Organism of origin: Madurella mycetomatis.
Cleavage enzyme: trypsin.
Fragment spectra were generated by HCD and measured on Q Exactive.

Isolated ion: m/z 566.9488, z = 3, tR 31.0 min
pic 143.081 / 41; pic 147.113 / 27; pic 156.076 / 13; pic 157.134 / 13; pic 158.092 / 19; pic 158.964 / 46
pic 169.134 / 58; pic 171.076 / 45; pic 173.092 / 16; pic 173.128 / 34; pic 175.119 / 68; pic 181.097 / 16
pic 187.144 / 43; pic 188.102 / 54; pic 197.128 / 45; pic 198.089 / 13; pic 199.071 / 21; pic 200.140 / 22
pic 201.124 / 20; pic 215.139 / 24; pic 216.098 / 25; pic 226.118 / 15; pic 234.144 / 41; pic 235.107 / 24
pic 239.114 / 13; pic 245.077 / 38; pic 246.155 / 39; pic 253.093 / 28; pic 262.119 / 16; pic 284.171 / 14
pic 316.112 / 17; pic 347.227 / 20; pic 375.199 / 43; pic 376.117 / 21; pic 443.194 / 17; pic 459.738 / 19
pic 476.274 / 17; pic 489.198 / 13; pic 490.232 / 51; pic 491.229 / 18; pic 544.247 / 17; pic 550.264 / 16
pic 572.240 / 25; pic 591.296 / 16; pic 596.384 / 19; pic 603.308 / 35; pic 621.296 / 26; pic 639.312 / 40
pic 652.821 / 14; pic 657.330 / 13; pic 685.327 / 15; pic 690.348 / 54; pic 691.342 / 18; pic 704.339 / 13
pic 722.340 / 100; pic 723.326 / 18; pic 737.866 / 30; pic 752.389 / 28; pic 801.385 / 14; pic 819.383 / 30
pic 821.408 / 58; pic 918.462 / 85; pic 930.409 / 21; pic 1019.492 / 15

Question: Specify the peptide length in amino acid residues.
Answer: The peptide is 15 residues long.

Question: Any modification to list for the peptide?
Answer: None to report.

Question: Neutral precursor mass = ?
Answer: Mass (neutral) 1697.825 Da, computed as (m/z − 1.00728) × 3.

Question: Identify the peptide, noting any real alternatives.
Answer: TIDHTALQESIDEAR
ID confidence: secure, 99%

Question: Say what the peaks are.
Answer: y1-NH3 at 158.092; y1 at 175.119; a2 at 187.144; y3++ at 188.102; b2-H2O at 197.128; b2 at 215.139; y2 at 246.155; internal DEA at 316.112; y3 at 375.199; y4 at 490.232; b5-H2O at 550.264; y5 at 603.308; b6-H2O at 621.296; b6 at 639.312; y12++ at 685.327; y6 at 690.348; b7 at 752.389; y7-H2O at 801.385; y7 at 819.383; y8-NH3 at 930.409